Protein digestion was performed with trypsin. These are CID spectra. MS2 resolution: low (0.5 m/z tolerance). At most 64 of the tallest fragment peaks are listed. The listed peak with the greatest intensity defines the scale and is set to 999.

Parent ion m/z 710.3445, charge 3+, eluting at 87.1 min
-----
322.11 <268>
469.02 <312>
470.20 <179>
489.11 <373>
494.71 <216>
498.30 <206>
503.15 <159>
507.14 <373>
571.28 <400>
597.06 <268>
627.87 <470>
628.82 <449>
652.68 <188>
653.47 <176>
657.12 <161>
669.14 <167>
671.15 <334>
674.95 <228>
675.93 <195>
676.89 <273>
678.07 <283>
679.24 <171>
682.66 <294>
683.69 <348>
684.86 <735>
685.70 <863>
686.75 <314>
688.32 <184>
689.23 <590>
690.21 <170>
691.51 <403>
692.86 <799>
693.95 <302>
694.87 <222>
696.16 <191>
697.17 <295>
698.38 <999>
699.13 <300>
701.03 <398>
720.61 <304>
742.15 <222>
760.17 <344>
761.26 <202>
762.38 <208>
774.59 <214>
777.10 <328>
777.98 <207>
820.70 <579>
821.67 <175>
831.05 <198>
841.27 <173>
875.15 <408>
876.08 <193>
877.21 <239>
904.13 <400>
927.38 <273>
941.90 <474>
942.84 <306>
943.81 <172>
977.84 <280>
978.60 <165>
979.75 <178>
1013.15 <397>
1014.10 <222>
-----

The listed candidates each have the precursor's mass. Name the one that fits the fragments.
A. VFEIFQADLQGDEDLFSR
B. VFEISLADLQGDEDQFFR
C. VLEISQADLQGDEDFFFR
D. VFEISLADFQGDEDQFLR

The peptide is VFEISLADLQGDEDQFFR (B). Matching the b and y ions to the spectrum gives 6 for A, 18 for B, 3 for C and 13 for D.

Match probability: 99%
Ion assignments: y2 (322.11); y3 (469.02); b4 (489.11); b9^2 (494.71); y9^2 (571.28); y4 (597.06); y10^2 (627.87); y11^2 (685.70); b6 (689.23); b6 13C (690.21); y12^2 (720.61); b7-H2O (742.15); b7 (760.17); b7 13C (761.26); y13^2 (777.10); y14^2 (820.70); b15^2 (831.05); y6 (841.27); b8 (875.15); b8 13C (876.08); y15^2 (877.21); b16^2 (904.13); y16^2 (941.90); b17^2 (977.84); y8 (1013.15); y8 13C (1014.10)